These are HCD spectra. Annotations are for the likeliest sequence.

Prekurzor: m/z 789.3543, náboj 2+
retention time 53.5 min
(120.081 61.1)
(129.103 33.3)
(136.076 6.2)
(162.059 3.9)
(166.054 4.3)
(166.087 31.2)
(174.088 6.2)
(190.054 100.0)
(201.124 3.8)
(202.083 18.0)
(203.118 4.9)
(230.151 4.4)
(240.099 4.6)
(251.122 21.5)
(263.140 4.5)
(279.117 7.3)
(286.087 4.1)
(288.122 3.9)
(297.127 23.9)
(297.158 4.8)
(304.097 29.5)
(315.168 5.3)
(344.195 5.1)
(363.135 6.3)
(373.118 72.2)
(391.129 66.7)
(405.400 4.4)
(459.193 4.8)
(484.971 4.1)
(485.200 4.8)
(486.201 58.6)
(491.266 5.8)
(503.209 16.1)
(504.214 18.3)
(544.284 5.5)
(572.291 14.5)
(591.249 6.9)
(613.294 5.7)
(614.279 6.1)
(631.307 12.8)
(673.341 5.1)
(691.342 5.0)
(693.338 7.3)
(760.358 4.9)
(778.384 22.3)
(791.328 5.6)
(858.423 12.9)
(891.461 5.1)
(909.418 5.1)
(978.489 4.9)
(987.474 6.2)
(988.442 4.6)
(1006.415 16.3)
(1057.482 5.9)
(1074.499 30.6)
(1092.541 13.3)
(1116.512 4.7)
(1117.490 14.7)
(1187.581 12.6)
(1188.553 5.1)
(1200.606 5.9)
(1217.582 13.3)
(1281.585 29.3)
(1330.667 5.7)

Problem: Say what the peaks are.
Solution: 166.087 y1; 297.127 y2; 572.291 y4; 673.341 y5; 858.423 y7; 987.474 y8; 1074.499 y9; 1187.581 y10; 190.054 b1; 304.097 b2; 391.129 b3; 504.214 b4; 591.249 b5; 791.328 b7; 1006.415 b9; 1281.585 b11; 279.117 y2-18; 1057.482 y9-17; 240.099 b2-64; 286.087 b2-18; 373.118 b3-18; 486.201 b4-18; 1116.512 b10-18; 1117.490 b10-17; 1217.582 b11-64; 162.059 a1; 363.135 a3; 174.088 internal NS-28; 201.124 internal SL; 202.083 internal NS; 230.151 internal TK; 288.122 internal SEA; 297.158 internal NSL-18; 315.168 internal NSL; 344.195 internal NTK; 491.266 internal NTKF; 120.081 immonium F

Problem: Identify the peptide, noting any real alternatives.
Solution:
  [+42.0106]-M[+15.9949]NSLSEANTKFMF [confident]